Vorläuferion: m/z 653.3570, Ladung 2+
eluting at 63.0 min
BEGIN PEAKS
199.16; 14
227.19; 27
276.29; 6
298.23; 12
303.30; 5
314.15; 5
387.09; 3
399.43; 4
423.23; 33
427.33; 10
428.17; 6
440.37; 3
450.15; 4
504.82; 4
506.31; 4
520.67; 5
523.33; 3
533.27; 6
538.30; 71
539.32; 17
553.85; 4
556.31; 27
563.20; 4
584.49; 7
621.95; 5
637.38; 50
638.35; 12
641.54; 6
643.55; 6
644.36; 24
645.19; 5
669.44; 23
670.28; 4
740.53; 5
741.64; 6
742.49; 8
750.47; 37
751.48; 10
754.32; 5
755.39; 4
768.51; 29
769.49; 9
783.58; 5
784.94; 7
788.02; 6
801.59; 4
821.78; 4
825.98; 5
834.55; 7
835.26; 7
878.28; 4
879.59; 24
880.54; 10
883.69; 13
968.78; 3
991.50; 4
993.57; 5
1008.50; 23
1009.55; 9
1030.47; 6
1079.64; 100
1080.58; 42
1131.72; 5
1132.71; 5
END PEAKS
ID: IIAEELVDFTR - 99%
Mods: none | Theoretical neutral mass: 1304.6976 Da | Error: +1.4 ppm | Backbone bonds with an ion: 9 of 10 | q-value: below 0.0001 | Protein's organism: Cutibacterium granulosum | Order taken from the database: none
Matched peaks: a2 199.16, b2 227.19, y2 276.29, b3 298.23, y3 423.23, b4 427.33, y7++ 440.37, y8++ 504.82, y4 538.30, y4 iso1 539.32, b5 556.31, y5 637.38, y5 iso1 638.35, precursor-H2O++ 644.36, b6 669.44, b6 iso1 670.28, a7 740.53, y6 750.47, y6 iso1 751.48, b7 768.51, b7 iso1 769.49, y7 879.59, y7 iso1 880.54, b8 883.69, y8-NH3 991.50, y8 1008.50, y8 iso1 1009.55, b9 1030.47, y9 1079.64, y9 iso1 1080.58, b10 1131.72, b10 iso1 1132.71

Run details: The biological material was derived from Cutibacterium granulosum DSM 20700. Proteins were digested with trypsin. MS instrument: Orbitrap Fusion Lumos | fragmentation: CID. Expect fragment mass errors of up to 0.5 m/z.